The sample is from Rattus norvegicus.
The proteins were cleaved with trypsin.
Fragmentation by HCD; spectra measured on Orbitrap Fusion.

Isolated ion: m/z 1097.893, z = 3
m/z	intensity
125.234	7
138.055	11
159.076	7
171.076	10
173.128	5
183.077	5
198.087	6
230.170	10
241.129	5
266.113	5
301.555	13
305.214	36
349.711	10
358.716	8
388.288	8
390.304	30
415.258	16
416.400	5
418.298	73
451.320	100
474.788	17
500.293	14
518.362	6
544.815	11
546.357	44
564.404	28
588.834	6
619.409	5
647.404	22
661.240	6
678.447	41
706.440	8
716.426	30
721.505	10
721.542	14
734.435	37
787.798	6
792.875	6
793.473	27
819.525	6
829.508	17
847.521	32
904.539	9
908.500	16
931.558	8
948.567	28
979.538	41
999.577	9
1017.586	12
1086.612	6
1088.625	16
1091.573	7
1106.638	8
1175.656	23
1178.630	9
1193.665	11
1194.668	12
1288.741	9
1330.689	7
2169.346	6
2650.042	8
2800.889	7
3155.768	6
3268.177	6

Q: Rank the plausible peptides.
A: {"(tmtpro)-IQTSLTSASLGSADENSM(ox)AQADDNLK(tmtpro)": 0.90}

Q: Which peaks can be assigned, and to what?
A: 451.320 = y1; 418.298 = b1; 546.357 = b2; 979.538 = y6; 678.447 = y3; 734.435 = b4; 305.214 = tag ion; 847.521 = b5; 390.304 = a1; 716.426 = b4-H2O; 564.404 = y2; 948.567 = b6; 793.473 = y4; 1175.656 = b9-H2O; 647.404 = b3; 829.508 = b5-H2O; 1088.625 = b8-H2O; 908.500 = y5; 1194.668 = b9 isotope; 1017.586 = b7-H2O; 1193.665 = b9; 1178.630 = y8; 1288.741 = b10-H2O; 706.440 = a4; 1106.638 = b8; 159.076 = internal SA; 819.525 = a5; 518.362 = a2; 619.409 = a3

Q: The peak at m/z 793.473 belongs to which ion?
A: m/z 793.473 is assigned as y4, that is, the last 4 residues (DNLK), charge 1+.

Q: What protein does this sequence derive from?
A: Tuberin (Tsc2, P49816), residues 991 to 1016.

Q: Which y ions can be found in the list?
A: y1, y2, y3, y4, y5, y6 and y8.